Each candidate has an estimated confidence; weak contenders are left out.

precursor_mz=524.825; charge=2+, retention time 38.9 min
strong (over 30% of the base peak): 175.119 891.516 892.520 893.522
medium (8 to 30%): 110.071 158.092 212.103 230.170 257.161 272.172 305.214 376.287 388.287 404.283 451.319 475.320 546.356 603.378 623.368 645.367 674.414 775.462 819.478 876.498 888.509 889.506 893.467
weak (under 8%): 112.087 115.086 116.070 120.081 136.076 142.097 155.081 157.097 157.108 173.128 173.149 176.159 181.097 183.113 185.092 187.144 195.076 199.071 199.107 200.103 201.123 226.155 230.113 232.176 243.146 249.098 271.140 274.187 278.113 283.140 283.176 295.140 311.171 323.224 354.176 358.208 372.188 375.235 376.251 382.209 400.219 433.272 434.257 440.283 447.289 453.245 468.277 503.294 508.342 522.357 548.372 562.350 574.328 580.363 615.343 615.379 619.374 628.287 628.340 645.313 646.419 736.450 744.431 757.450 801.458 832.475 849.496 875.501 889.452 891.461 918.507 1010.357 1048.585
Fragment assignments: [(112.087, "Imm-R-NH3"), (157.108, "y1-H2O"), (158.092, "y1-NH3"), (175.119, "y1"), (200.103, "internal AAG"), (212.103, "internal GAT-H2O"), (230.113, "internal GAT"), (243.146, "y5-H2O 2+"), (257.161, "y2-NH3"), (271.140, "internal AAGA"), (274.187, "y2"), (305.214, "whole tag"), (358.208, "y3-NH3"), (375.235, "y3"), (376.287, "a1"), (404.283, "b1"), (475.320, "b2"), (503.294, "y5"), (546.356, "b3"), (574.328, "y6"), (603.378, "b4"), (628.340, "y7-NH3"), (645.367, "y7"), (646.419, "a5"), (674.414, "b5"), (757.450, "b6-H2O"), (775.462, "b6")]
Proposed sequence: [+304.2071]-VAAGATVR (prob. 99%)
Modifications: a TMTpro tag on the N-terminus
Molecular formula: C39[13C]7H82N12[15N]2O13
Share of listed intensity explained: 32%
Protein: RNA polymerase II subunit A C-terminal domain phosphatase (Ctdp1, Q7TSG2)
Protein positions: 37-44
Observed mass: 1047.635 Da

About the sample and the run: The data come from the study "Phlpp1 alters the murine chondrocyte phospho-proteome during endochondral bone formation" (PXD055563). Sampled organism(s): Mus musculus. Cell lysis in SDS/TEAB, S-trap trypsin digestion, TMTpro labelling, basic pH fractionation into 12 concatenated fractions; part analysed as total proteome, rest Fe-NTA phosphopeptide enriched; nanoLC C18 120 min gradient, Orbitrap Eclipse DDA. Experimental condition: material: chondrocytes; extract: total protein (unenriched); fraction: 03. Cleavage enzyme: trypsin.